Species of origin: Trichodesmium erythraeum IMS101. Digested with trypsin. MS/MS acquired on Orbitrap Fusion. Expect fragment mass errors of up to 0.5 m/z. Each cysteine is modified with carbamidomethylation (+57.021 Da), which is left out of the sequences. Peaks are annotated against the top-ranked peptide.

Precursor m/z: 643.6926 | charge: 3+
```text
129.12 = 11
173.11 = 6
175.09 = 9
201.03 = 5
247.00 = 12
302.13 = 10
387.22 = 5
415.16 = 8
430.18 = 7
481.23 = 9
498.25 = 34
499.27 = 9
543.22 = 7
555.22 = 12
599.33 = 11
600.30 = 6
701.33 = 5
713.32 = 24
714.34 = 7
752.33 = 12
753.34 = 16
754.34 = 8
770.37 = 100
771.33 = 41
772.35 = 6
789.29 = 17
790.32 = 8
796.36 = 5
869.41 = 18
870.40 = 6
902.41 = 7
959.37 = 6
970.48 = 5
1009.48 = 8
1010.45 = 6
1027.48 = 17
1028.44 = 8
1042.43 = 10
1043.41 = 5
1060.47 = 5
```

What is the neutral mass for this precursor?
Neutral mass: 1928.056 Da; formula: (m/z − 1.00728) × 3.

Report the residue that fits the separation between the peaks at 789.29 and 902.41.
Measured gap 113.12 versus residue mass 113.08: a match to leucine or isoleucine (L/I).

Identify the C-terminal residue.
Arginine, written R.

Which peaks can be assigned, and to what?
175.09 = y1+ +R | 201.03 = y3++ +LI | 498.25 = y4+ +P | 599.33 = y5+ +T | 713.32 = y6+ +N | 770.37 = y7+ +G | 869.41 = y8+ +V | 970.48 = y9+ +T | 1027.48 = y10+ +G | 247.00 = b2+ +MD | 789.29 = b7+ | 902.41 = b8+ +I | 959.37 = b9+ +G | 1060.47 = b10+ +T | 481.23 = y4-NH3+ | 752.33 = y7-H2O+ | 753.34 = y7-NH3+ | 1009.48 = y10-H2O+ | 1042.43 = b10-H2O+ | 499.27 = y4+ isotope | 714.34 = y6+ isotope | 754.34 = y7-NH3+ isotope | 771.33 = y7+ isotope | 790.32 = b7+ isotope | 870.40 = y8+ isotope | 1028.44 = y10+ isotope

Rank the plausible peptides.
1. MDIKPGFIGTVGNTPLIR | 99%

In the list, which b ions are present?
b2, b7, b8, b9 and b10.

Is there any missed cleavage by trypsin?
No missed sites.

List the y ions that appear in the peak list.
y1, y3, y4, y5, y6, y7, y8, y9 and y10.

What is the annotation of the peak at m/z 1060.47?
The peak at m/z 1060.47 is b10+: the first 10 residues (MDIKPGFIGT), charge 1+.